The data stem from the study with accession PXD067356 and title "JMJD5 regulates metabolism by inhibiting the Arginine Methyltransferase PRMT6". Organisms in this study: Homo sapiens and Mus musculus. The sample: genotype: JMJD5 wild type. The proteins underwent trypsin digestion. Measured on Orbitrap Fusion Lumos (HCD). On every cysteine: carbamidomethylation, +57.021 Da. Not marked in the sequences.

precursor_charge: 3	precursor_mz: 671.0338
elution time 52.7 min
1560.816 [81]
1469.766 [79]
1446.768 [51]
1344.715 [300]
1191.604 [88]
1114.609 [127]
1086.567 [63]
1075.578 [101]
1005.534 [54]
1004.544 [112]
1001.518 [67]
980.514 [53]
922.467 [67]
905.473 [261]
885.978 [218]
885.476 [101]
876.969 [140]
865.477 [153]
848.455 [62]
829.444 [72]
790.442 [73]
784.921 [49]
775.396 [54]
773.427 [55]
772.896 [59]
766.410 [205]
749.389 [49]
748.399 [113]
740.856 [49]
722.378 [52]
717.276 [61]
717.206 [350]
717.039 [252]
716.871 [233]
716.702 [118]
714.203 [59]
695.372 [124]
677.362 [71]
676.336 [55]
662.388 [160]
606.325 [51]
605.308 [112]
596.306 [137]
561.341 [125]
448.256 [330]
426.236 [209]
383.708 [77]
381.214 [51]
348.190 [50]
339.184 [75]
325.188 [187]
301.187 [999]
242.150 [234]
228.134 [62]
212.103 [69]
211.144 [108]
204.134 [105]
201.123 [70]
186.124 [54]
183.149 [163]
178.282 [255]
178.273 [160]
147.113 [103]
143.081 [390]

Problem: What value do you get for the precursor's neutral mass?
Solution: Using (m/z − 1.00728) × 3, the mass is 2010.080 Da.

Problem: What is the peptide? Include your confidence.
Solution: (+43.01)-VVPINTPTAAVDQTLFPGK, probability 0.90

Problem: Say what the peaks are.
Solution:
y1: 147.113
y2: 204.134
y3: 301.187
y4: 448.256
y5: 561.341
y6: 662.388
y7: 790.442
y8: 905.473
y9: 1004.544
y10: 1075.578
y13: 1344.715
y17^2+: 885.476
b1: 143.081
b2: 242.150
b8: 865.477
y2-18: 186.124
y17-17^2+: 876.969
b8-17: 848.455
PI-28 internal: 183.149
PI internal: 211.144
IN internal: 228.134
PIN internal: 325.188
PINT internal: 426.236